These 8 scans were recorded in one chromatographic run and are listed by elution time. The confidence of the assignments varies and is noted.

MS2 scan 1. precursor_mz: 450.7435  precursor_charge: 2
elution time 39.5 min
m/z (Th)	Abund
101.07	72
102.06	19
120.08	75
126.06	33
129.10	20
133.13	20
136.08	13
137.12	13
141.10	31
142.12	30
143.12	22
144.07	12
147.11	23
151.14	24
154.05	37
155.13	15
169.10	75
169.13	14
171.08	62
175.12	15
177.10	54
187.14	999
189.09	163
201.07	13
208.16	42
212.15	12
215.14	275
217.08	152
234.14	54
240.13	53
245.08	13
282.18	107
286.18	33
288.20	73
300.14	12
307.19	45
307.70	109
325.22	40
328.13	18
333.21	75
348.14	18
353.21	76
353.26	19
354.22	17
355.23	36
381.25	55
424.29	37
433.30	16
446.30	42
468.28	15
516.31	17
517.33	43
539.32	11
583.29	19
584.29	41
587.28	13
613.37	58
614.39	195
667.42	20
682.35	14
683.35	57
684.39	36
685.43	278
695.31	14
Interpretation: TDAPLN[Deamidated]IR (prob. 70%)
Fragment assignments: 175.12 = y1, 288.20 = y2, 516.31 = y4, 613.37 = y5, 307.19 = y5²⁺, 217.08 = b2, 189.09 = a2

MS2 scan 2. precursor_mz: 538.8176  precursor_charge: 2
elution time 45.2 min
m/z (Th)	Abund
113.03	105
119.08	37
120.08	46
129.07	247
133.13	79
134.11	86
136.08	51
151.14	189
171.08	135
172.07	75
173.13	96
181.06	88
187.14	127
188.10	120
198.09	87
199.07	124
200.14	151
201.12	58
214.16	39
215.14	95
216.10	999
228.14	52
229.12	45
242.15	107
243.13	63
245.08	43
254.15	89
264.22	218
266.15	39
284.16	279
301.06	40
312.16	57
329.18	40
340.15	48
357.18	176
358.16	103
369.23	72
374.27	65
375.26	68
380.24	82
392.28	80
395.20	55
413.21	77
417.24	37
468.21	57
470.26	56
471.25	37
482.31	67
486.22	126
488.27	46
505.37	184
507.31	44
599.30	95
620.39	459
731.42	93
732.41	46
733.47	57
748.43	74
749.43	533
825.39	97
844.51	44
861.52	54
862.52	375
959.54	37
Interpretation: TNQLLQDIK[Label:2H(4)] (prob. 75%); alternatively TNQLLDQIK[Label:2H(4)] (prob. 25%)
Two adjacent residues could be the other way round.
Fragment assignments for the leading candidate: 151.14 = y1, 264.22 = y2, 507.31 = y4, 620.39 = y5, 733.47 = y6, 216.10 = b2, 133.13 = y1-H2O, 134.11 = y1-NH3, 844.51 = y7-NH3, 198.09 = b2-H2O, 199.07 = b2-NH3, 188.10 = a2, 357.18 = internal LQD, 470.26 = internal LLQD

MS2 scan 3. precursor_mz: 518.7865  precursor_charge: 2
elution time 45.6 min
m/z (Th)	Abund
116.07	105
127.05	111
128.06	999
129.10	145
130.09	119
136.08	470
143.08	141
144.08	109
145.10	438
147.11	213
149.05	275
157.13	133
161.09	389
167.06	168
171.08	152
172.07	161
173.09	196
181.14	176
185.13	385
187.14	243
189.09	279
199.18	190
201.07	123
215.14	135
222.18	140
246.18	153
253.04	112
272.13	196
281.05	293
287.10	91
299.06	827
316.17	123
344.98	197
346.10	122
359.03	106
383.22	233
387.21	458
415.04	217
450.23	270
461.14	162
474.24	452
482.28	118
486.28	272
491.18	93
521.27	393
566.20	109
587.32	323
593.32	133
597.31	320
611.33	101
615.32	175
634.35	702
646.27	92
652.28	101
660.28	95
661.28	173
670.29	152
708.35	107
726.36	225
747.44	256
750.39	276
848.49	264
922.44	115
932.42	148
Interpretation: TSTILAC[+125.0477]AK[+4.0251] (prob. 90%)
Fragment assignments: 222.18 = y2, 450.23 = y3, 521.27 = y4, 634.35 = y5, 747.44 = y6, 848.49 = y7, 189.09 = b2, 171.08 = b2-H2O, 272.13 = b3-H2O, 161.09 = a2

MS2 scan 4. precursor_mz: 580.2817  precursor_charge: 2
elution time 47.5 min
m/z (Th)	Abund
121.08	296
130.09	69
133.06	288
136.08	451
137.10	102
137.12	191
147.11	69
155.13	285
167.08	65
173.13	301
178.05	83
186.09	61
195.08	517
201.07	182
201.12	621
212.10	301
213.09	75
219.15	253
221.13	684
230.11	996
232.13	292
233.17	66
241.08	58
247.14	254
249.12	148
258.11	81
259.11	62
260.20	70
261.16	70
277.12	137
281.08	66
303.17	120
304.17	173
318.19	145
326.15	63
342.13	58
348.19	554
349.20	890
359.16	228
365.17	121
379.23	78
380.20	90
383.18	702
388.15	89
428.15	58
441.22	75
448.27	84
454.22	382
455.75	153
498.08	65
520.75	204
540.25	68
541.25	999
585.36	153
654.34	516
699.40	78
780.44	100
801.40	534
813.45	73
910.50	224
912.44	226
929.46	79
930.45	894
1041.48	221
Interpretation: TQEFLSAC[+125.0477]K[+8.0142] (prob. 90%)
Fragment assignments: 155.13 = y1, 383.18 = y2, 454.22 = y3, 541.25 = y4, 654.34 = y5, 801.40 = y6, 930.45 = y7, 230.11 = b2, 359.16 = b3, 137.12 = y1-H2O, 365.17 = y2-H2O, 912.44 = y7-H2O, 1041.48 = y8-NH3, 520.75 = y8-H2O²⁺, 212.10 = b2-H2O, 213.09 = b2-NH3, 342.13 = b3-NH3, 173.13 = internal LS-CO, 201.12 = internal LS, 233.17 = internal FL-CO, 249.12 = internal EF-CO, 258.11 = internal QE, 259.11 = internal EF-H2O, 261.16 = internal FL, 277.12 = internal EF, 348.19 = internal FLS

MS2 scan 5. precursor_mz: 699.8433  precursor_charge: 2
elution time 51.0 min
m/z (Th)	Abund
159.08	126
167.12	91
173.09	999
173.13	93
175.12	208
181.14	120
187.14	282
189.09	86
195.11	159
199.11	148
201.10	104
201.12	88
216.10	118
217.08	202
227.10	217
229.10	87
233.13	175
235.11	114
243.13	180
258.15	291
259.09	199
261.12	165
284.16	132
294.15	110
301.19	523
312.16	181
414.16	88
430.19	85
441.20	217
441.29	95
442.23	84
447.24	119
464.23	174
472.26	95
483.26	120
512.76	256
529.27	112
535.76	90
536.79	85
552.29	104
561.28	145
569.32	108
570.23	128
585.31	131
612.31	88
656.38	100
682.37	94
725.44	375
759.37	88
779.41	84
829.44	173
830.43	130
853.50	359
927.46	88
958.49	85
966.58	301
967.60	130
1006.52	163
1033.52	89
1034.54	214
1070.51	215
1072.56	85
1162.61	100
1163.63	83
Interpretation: TGVAPDVFAENM[Oxidation]K[Label:2H(4)] (prob. 40%)
Fragment assignments: 612.31 = y5, 759.37 = y6, 1070.51 = y9, 535.76 = y9²⁺, 159.08 = b2, 258.15 = b3, 1006.52 = y9-CH4SO

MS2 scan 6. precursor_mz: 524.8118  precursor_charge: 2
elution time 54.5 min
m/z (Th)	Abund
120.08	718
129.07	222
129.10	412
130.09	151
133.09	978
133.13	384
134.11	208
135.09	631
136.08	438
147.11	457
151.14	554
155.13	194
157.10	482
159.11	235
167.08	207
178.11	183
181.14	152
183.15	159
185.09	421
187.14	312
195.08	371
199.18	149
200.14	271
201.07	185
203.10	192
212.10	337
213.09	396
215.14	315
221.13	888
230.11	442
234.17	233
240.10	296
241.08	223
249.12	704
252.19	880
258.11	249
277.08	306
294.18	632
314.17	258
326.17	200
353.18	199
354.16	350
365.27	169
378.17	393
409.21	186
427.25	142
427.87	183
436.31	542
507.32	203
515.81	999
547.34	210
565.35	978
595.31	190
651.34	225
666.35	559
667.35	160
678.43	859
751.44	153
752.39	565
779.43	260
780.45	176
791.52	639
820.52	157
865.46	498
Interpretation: QELLEALTK[Label:2H(4)] (prob. 99%)
Fragment assignments: 151.14 = y1, 252.19 = y2, 365.27 = y3, 436.31 = y4, 565.35 = y5, 678.43 = y6, 791.52 = y7, 258.11 = b2, 133.13 = y1-H2O, 134.11 = y1-NH3, 234.17 = y2-H2O, 547.34 = y5-H2O, 240.10 = b2-H2O, 241.08 = b2-NH3, 353.18 = b3-H2O, 354.16 = b3-NH3, 595.31 = b5-H2O, 666.35 = b6-H2O, 779.43 = b7-H2O, 230.11 = a2, 515.81 = prec-H2O²⁺, 314.17 = internal LEA, 427.25 = internal LLEA

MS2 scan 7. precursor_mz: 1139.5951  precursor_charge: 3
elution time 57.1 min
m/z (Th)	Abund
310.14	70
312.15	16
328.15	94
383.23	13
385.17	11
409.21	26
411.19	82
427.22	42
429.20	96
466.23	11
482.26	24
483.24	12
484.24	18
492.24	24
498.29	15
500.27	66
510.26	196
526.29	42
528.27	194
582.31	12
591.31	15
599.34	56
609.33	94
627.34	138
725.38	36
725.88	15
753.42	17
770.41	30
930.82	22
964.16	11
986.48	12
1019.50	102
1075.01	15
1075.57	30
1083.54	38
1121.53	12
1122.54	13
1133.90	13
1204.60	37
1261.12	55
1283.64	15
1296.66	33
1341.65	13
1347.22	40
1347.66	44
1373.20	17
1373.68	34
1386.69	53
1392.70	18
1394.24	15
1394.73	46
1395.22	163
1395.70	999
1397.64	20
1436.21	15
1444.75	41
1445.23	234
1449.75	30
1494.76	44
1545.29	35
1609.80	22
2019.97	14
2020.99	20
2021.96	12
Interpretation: TPETVVPTALELQPSTSTDR[Label:13C(6)15N(4)]PVTSEPTSQATR[Label:13C(6)15N(4)] (prob. 90%)
Fragment assignments: 770.41 = y7, 986.48 = y9, 1283.64 = y12, 1449.75 = y13, 725.38 = y13²⁺, 1019.50 = y19²⁺, 1083.54 = y20²⁺, 1204.60 = y22²⁺, 1261.12 = y23²⁺, 1296.66 = y24²⁺, 1395.70 = y26²⁺, 1445.23 = y27²⁺, 1494.76 = y28²⁺, 1545.29 = y29²⁺, 1609.80 = y30²⁺, 328.15 = b3, 429.20 = b4, 528.27 = b5, 627.34 = b6, 2019.97 = y19-H2O, 2020.99 = y19-NH3, 1075.01 = y20-NH3²⁺, 1386.69 = y26-H2O²⁺, 1436.21 = y27-H2O²⁺, 310.14 = b3-H2O, 411.19 = b4-H2O, 510.26 = b5-H2O, 609.33 = b6-H2O, 500.27 = a5, 599.34 = a6, 1133.90 = prec-NH3³⁺, 383.23 = internal PTAL, 427.22 = internal PETV, 526.29 = internal PETVV

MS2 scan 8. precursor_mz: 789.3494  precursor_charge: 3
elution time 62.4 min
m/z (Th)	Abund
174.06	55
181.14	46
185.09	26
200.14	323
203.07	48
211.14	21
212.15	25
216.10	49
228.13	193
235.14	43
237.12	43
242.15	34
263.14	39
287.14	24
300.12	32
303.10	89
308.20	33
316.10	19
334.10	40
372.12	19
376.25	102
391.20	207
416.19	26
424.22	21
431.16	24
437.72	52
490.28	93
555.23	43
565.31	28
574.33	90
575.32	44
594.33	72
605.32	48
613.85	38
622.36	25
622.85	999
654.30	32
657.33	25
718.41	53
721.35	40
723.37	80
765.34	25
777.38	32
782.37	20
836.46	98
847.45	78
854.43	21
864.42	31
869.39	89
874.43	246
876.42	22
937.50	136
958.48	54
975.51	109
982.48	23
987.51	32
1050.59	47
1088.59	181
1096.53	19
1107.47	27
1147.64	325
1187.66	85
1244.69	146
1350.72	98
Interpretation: TGGAYGEDLGADYNLSQVC[+125.0477]DGK[+8.0142] (prob. 90%)
Fragment assignments: 212.15 = y2, 555.23 = y4, 654.30 = y5, 782.37 = y6, 869.39 = y7, 982.48 = y8, 1096.53 = y9, 216.10 = b3, 287.14 = b4, 1107.47 = b12, 765.34 = y6-NH3

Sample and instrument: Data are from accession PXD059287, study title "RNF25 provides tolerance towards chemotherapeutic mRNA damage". The sample analysed here came from Homo sapiens. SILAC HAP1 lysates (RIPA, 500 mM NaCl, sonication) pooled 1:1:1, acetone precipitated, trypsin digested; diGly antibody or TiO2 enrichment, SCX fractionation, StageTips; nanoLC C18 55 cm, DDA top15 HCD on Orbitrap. Conditions of this sample: strain: HAP1; material: cells; dose: 5 µM; time: 4 hours; extract: diGly (ubiquitin remnant) peptide enrichment. The proteins were cleaved with trypsin. Mass spectrometer Q Exactive Plus, fragmentation HCD.